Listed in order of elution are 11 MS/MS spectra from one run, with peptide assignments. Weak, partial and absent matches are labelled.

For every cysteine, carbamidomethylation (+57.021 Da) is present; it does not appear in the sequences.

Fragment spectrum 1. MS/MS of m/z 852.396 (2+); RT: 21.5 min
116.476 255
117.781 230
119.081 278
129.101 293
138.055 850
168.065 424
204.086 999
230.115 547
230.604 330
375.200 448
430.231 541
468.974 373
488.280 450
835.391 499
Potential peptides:
#1 TQQADN[Deamidated]GDSAVQIGGNK (0.50)
#2 something else (0.50)
Fragment assignments: 129.101 y1-H2O+ | 230.115 b2+ | 375.200 y4+ | 488.280 y5+

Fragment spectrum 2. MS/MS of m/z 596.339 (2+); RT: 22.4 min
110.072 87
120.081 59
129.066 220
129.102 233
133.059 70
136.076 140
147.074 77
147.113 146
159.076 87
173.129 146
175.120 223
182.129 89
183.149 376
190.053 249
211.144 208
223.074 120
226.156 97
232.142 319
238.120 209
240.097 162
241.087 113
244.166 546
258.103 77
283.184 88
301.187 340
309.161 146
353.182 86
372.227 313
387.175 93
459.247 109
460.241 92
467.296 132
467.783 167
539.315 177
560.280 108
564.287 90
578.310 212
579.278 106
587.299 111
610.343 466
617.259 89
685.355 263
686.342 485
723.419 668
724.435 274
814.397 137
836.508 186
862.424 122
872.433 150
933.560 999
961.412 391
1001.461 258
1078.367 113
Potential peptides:
#1 EQPILAHNLR picked at isotope +1 (0.99)
Share of listed intensity explained: 27%; Bond coverage: 6 of 9; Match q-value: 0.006
Fragment assignments: 110.072 H immonium | 175.120 y1+ | 240.097 b2-H2O+ | 539.315 y4+ | 610.343 y5+ | 723.419 y6+ | 836.508 y7+ | 933.560 y8+

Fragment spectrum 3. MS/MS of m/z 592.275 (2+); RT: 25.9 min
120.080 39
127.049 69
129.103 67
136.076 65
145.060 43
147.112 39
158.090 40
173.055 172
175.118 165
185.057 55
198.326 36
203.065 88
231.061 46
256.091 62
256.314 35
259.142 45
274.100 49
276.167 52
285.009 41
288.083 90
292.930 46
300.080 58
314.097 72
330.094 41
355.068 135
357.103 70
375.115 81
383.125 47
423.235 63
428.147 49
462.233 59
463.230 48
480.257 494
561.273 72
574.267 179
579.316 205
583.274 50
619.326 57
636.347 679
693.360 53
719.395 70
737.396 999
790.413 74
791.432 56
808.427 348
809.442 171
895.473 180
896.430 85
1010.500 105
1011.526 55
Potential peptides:
#1 GDDSATGVGFTR picked at isotope +1 (0.99)
Share of listed intensity explained: 68%; Bond coverage: 9 of 11; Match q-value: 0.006
Fragment assignments: 120.080 F immonium | 145.060 a2+ | 158.090 y1-NH3+ | 173.055 b2+ | 175.118 y1+ | 185.057 internal DS-H2O | 203.065 internal DS | 231.061 internal DD | 259.142 y2-NH3+ | 276.167 y2+ | 288.083 b3+ | 357.103 b4-H2O+ | 375.115 b4+ | 423.235 y3+ | 428.147 b5-H2O+ | 463.230 y4-NH3+ | 480.257 y4+ | 619.326 y6-NH3+ | 636.347 y6+ | 737.396 y7+ | 790.413 y8-H2O+ | 808.427 y8+ | 895.473 y9+ | 1010.500 y10+

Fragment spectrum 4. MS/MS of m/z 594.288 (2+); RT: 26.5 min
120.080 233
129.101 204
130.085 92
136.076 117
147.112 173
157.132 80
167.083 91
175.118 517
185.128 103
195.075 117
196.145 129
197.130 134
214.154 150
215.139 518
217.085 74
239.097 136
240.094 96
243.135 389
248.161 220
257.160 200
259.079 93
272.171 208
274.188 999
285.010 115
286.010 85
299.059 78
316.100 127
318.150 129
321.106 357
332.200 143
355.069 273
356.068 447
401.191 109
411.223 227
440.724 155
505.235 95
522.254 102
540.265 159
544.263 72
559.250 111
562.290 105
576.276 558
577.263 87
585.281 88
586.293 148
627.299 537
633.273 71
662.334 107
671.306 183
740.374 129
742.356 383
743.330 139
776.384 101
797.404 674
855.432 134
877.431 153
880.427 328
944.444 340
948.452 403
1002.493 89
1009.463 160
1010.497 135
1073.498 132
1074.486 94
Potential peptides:
#1 IEM[Oxidation]GISEYTK picked at isotope +1 (0.99)
Share of listed intensity explained: 32%; Bond coverage: 9 of 9; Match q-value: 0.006
Fragment assignments: 129.101 y1-H2O+ | 130.085 y1-NH3+ | 136.076 Y immonium | 147.112 y1+ | 215.139 a2+ | 243.135 b2+ | 248.161 y2+ | 318.150 internal M[Oxidation]GI | 411.223 y3+ | 522.254 y4-H2O+ | 540.265 y4+ | 585.281 parent-NH3++ | 627.299 y5+ | 740.374 y6+ | 797.404 y7+ | 944.444 y8+ | 1073.498 y9+

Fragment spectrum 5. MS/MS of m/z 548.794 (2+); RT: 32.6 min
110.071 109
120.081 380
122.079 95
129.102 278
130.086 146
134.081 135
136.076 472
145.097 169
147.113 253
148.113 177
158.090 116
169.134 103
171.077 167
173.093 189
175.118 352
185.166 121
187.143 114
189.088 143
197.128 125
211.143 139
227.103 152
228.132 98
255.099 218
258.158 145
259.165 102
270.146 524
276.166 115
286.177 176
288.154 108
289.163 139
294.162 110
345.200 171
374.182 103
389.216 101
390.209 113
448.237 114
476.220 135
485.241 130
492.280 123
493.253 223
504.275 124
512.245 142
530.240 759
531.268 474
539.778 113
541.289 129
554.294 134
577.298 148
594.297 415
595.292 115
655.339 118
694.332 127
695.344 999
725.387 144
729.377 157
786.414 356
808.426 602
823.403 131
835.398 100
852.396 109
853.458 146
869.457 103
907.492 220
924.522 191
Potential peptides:
#1 STVITTGGFGR picked at isotope +1 (0.99)
Share of listed intensity explained: 35%; Bond coverage: 6 of 10; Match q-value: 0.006
Fragment assignments: 120.081 F immonium | 158.090 y1-NH3+ | 171.077 b2-H2O+ | 175.118 y1+ | 189.088 b2+ | 270.146 b3-H2O+ | 288.154 b3+ | 476.220 y5-NH3+ | 493.253 y5+ | 539.778 parent-NH3++ | 594.297 y6+ | 695.344 y7+ | 808.426 y8+ | 907.492 y9+

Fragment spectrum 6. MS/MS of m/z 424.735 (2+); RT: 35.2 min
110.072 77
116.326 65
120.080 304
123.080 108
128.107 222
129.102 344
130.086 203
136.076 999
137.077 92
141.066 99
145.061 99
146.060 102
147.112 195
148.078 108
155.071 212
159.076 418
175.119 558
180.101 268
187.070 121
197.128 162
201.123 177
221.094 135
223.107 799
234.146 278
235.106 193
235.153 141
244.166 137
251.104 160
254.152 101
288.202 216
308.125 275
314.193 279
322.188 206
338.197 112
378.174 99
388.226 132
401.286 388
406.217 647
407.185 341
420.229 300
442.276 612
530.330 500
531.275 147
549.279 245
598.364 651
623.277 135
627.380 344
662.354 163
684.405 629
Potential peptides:
#1 YGPELLR picked at isotope +1 (0.90)
Share of listed intensity explained: 31%; Bond coverage: 6 of 6; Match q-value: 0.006
Fragment assignments: 136.076 Y immonium | 137.077 Y immonium iso1 | 175.119 y1+ | 221.094 b2+ | 288.202 y2+ | 314.193 y5++ | 401.286 y3+ | 530.330 y4+ | 627.380 y5+ | 684.405 y6+

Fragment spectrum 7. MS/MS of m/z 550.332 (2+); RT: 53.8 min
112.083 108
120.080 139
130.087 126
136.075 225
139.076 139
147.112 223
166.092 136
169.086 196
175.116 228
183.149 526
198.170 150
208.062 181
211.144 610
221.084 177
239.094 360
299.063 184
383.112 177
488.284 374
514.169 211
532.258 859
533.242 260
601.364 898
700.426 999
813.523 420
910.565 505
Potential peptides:
#1 STPLVLAIER picked at isotope +1 (0.99)
Share of listed intensity explained: 54%; Bond coverage: 6 of 9; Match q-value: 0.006
Fragment assignments: 175.116 y1+ | 183.149 internal PL-CO | 211.144 internal PL | 488.284 y4+ | 601.364 y5+ | 700.426 y6+ | 813.523 y7+ | 910.565 y8+

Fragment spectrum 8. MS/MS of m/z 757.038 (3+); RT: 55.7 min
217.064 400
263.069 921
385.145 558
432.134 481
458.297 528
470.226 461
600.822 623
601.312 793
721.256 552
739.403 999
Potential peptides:
#1 M[Oxidation]DSTANEVEDVKIQSFPTIK picked at isotope +1 (0.25)
#2 M[Oxidation]DSTAN[Deamidated]EVEDVKIQSFPTIK (0.20)
#3 M[Oxidation]DSTANEVEDVKIQ[Deamidated]SFPTIK (0.05)
#4 something else (0.50)
The 1 Da shift has two readings: isotope or deamidation.
Fragment assignments under the best match: 263.069 b2+ | 458.297 y4+

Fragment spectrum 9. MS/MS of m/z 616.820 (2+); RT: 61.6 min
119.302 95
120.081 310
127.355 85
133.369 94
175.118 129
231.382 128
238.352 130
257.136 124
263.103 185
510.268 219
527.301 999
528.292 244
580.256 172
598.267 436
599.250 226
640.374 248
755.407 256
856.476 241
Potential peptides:
#1 FDLTDIPPSAR picked at isotope +1 (0.99)
Share of listed intensity explained: 54%; Bond coverage: 5 of 10; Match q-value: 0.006
Fragment assignments: 120.081 F immonium | 175.118 y1+ | 263.103 b2+ | 510.268 y5-NH3+ | 527.301 y5+ | 640.374 y6+ | 755.407 y7+

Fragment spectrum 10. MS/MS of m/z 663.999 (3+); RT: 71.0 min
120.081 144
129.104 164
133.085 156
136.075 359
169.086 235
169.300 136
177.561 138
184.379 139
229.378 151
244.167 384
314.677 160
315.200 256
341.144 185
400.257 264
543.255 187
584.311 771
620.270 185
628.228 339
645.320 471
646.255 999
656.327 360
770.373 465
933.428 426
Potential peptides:
#1 VEQADLLSSIYGEPGDAPK picked at isotope +1 (0.90)
Share of listed intensity explained: 48%; Bond coverage: 6 of 18; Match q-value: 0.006
Fragment assignments: 129.104 y1-H2O+ | 136.075 Y immonium | 244.167 y2+ | 315.200 y3+ | 341.144 internal GEPG | 584.311 y6+ | 656.327 b6+ | 770.373 y8+ | 933.428 y9+

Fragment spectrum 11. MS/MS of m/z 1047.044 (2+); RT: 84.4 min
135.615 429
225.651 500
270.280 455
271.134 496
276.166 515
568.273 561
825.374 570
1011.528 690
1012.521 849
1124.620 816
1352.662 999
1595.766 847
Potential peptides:
#1 IGGGVLGWNNISVTGVYETR picked at isotope +1 (0.80)
#2 something else (0.20)
Fragment assignments: 276.166 y2+ | 568.273 y4+ | 1011.528 y9+ | 1352.662 y12+ | 1595.766 y14+

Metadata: Sample conditions: organism: Paraescarpia echinospica with endosymbiont; material: trophosome; setting: deep-sea cold seep. The protein sample was treated with trypsin for digestion. The mass spectrometer used for acquisition was LTQ Orbitrap.